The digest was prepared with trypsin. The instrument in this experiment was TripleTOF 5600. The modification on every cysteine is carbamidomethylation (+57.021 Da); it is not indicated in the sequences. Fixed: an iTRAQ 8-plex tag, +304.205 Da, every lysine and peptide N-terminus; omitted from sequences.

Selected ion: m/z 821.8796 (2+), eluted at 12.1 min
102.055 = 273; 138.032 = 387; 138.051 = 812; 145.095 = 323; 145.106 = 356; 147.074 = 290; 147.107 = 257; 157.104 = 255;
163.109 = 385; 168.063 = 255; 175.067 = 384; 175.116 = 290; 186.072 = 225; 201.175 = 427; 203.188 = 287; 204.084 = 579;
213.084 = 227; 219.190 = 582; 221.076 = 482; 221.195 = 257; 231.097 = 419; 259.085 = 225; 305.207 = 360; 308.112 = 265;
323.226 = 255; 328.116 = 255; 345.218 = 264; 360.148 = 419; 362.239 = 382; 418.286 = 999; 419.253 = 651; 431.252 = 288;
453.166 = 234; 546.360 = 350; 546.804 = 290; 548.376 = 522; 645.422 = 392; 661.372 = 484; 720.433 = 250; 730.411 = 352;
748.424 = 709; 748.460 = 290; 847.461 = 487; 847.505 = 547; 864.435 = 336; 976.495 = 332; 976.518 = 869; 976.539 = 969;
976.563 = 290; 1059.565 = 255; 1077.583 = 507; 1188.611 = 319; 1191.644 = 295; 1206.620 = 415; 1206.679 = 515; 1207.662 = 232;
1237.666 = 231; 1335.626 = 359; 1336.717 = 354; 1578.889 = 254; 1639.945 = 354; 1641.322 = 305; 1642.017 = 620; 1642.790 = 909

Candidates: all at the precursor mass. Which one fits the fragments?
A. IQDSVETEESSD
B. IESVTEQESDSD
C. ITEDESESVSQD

A, i.e. IQDSVETEESSD. The b and y ions that match come to 8 for A, 1 for B and 0 for C.

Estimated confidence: 99%
Matched peaks:
102.055	immonium E
221.076	y2
308.112	y3
546.360	b2
661.372	b3
730.411	b4-18
748.424	b4
976.518	b6
1059.565	b7-18
1077.583	b7
1188.611	b8-18
1206.620	b8